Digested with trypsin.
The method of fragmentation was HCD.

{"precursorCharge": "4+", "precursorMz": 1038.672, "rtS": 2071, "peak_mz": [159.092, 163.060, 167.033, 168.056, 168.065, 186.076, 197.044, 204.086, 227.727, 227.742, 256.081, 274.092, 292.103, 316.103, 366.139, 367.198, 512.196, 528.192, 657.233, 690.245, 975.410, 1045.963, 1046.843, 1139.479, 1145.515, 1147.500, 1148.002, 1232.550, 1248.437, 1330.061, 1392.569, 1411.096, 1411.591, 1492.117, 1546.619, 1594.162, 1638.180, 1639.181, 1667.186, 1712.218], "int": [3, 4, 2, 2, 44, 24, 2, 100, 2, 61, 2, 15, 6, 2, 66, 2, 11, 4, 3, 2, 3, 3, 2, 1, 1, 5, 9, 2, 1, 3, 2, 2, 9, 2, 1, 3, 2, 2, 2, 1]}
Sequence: LDWLGN[Glycan:HexNAc4Hex5Fuc1NeuAc1]C[Carbamidomethyl]SGLNDESYGYK isolated at M+1 (0.90)
Mods: an N-glycan of composition HexNAc4Hex5Fuc1NeuAc1 on N6 and carbamidomethylation on C7; Formula: C170H260N28O89S; Calculated monoisotopic mass: 4149.6401 Da; Backbone bonds with an ion: 5 of 17; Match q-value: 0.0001; Neutral mass: 4150.659 Da (M+1 peak)
What each peak is: 159.092 Imm-W; 168.065 HexNAc-2H2O oxonium; 186.076 HexNAc-H2O oxonium; 204.086 HexNAc oxonium; 274.092 NeuAc-H2O oxonium; 292.103 NeuAc oxonium; 366.139 HexHexNAc oxonium; 367.198 y3; 512.196 HexHexNAcFuc oxonium; 528.192 Hex2HexNAc oxonium; 657.233 HexHexNAcNeuAc oxonium; 975.410 y8; 1045.963 Y0^2; 1145.515 y10; 1147.500 Y1^2; 1148.002 Y1^2 M+1; 1232.550 y11; 1330.061 Y3^2; 1392.569 y12; 1411.096 Y4^2; 1411.591 Y4^2 M+1; 1492.117 Y5^2; 1546.619 y14-17